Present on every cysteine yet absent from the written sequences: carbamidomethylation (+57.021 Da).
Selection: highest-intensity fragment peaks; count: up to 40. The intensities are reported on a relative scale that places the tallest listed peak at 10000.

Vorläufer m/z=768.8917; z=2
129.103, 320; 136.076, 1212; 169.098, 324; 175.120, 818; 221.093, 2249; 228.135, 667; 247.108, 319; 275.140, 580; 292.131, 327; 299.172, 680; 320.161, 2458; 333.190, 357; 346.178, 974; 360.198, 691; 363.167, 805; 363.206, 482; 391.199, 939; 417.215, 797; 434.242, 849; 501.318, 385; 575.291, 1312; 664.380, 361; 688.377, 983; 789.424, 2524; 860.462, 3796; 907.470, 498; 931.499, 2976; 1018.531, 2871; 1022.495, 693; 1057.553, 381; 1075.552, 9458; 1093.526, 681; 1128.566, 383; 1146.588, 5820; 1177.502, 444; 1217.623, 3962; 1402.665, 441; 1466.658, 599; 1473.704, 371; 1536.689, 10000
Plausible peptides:
1. YGVAAGSAATINQGTR (99%)
Mods: none | Elemental formula: C64H105N21O23 | Bonds covered: 12 of 15 | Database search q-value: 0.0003 | Observed mass: 1535.769 Da | Order taken from the database: Y1-G2, N12-Q13, G14-T15
Labelled peaks: [(1075.552, "y11"), (1146.588, "y12"), (1217.623, "y13"), (860.462, "y8"), (931.499, "y9"), (1018.531, "y10"), (789.424, "y7"), (320.161, "b3"), (221.093, "b2"), (575.291, "y5"), (136.076, "Y immonium"), (688.377, "y6"), (391.199, "b4"), (175.120, "y1"), (299.172, "internal GVAA"), (228.135, "internal IN"), (363.206, "a4"), (333.190, "y3")]

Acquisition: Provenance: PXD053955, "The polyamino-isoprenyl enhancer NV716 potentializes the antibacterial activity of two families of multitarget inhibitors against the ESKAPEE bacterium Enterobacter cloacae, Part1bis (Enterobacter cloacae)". Species of origin: Enterobacter cloacae. Conditions of this sample: strain: ATCC 23355; material: cell lysate; extract: streptavidin enrichment of click-labelled proteins. Digested with trypsin. Instrument for these spectra: Q Exactive Plus. Note that fragments of known charge are reported as if singly charged.